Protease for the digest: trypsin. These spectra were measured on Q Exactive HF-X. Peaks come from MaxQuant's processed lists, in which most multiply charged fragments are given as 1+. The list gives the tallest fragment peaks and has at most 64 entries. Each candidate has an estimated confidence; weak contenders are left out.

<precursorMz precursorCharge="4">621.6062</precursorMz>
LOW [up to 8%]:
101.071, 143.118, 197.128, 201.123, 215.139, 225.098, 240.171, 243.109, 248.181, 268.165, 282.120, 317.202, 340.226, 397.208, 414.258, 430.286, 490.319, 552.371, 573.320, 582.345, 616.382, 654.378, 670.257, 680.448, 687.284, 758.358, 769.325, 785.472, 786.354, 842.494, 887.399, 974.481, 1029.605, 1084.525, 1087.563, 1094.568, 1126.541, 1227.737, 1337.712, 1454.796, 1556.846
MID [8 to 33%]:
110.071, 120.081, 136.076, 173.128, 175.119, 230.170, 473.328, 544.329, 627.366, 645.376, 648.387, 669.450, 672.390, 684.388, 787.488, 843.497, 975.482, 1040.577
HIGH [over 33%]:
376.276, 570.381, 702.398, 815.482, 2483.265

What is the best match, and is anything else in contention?
(+229.16)-SLNTGIITVQNYGSHVPPK(+229.16) (almost certain, 99%)

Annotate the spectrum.
101.071: imm(Q), 110.071: imm(H), 136.076: imm(Y), 173.128: internal-TV-CO, 197.128: internal-VP, 201.123: internal-TV, 215.139: internal-IT, 225.098: internal-SH, 230.170: whole tag, 243.109: internal-QN, 282.120: internal-GSH, 317.202: b1, 376.276: y1, 430.286: b2, 473.328: y2, 544.329: b3, 552.371: y3-H2O, 570.381: y3, 627.366: b4-H2O, 645.376: b4, 669.450: y4, 684.388: b5-H2O, 702.398: b5, 787.488: a6, 815.482: b6, 1029.605: b8, 1337.712: y10-H2O, 1454.796: y11

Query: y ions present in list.
y1, y2, y3, y4 and y11.

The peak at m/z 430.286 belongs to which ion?
It is b2 at m/z 430.286: the first 2 residues (SL), charge 1+.